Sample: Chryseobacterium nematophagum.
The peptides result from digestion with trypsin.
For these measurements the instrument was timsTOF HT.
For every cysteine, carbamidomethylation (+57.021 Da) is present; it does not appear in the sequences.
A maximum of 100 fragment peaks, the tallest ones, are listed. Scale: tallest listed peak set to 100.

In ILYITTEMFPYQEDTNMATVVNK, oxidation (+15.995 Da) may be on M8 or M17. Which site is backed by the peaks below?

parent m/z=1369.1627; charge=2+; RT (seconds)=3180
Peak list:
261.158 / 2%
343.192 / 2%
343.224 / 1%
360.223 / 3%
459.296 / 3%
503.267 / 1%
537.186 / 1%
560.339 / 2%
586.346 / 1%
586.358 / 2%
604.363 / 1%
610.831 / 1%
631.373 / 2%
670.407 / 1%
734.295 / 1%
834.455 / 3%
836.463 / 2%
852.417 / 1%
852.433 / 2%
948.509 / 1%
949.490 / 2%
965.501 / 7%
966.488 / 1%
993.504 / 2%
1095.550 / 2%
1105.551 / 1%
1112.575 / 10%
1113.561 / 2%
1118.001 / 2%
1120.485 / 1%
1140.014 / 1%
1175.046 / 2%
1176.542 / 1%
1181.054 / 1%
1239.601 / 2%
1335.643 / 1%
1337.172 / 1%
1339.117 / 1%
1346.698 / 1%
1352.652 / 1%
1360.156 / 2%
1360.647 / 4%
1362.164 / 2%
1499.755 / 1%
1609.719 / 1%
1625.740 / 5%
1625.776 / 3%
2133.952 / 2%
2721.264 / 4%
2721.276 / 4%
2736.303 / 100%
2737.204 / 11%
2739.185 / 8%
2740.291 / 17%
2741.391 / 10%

The modified residue is M17: ILYITTEMFPYQEDTNM(ox)ATVVNK. When tested against b8 at 965.501, b9 at 1112.575 and y14 at 1625.740, the placement at M17 holds and the placement at M8 does not.

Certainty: 99%
Peaks accounted for:
261.158: y2
360.223: y3
459.296: y4
560.339: y5
631.373: y6
993.504: y9
1625.740: y14
2133.952: y18
1118.001: y19++
604.363: b5
834.455: b7
965.501: b8
1112.575: b9
343.192: y3-NH3
586.358: b5-H2O
1360.156: parent-H2O++
1360.647: parent-NH3++
734.295: PYQEDT internal